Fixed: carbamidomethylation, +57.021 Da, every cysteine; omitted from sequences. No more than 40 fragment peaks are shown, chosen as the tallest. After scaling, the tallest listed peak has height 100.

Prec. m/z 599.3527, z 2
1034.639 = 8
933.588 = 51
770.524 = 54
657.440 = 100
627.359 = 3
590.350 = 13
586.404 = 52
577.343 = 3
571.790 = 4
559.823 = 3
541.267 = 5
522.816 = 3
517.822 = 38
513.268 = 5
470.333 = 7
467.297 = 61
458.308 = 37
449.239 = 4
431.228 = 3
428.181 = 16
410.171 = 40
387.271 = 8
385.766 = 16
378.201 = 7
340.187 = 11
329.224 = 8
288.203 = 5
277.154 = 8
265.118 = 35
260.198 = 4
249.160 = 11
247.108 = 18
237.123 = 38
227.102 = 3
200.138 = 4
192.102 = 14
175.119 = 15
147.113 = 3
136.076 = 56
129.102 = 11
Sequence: YTYLAKAVLR
Match probability: 99%
Alternative assignments: -
PTMs: none
Mass error: -0.7 ppm
Matched intensity: 91%
Cleavages seen: 9 of 9
Residues the ladder does not order: none
Labelled peaks:
175.12  y1 +R
288.20  y2 +L
387.27  y3 +V
458.31  y4 +A
586.40  y5 +K
657.44  y6 +A
329.22  y6^2+
770.52  y7 +L
385.77  y7^2+
933.59  y8 +Y
467.30  y8^2+
1034.64  y9 +T
517.82  y9^2+
265.12  b2 +YT
428.18  b3 +Y
541.27  b4 +L
247.11  b2-18
410.17  b3-18
237.12  a2
513.27  a4
590.35  precursor-18^2+
200.14  internal-AK
249.16  internal-YL-28
277.15  internal-YL
378.20  internal-TYL
449.24  internal-TYLA
136.08  immonium Y

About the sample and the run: Experimental condition: run type: standard. MS2 fragmentation method: HCD. These are synthetic peptides, not a digest.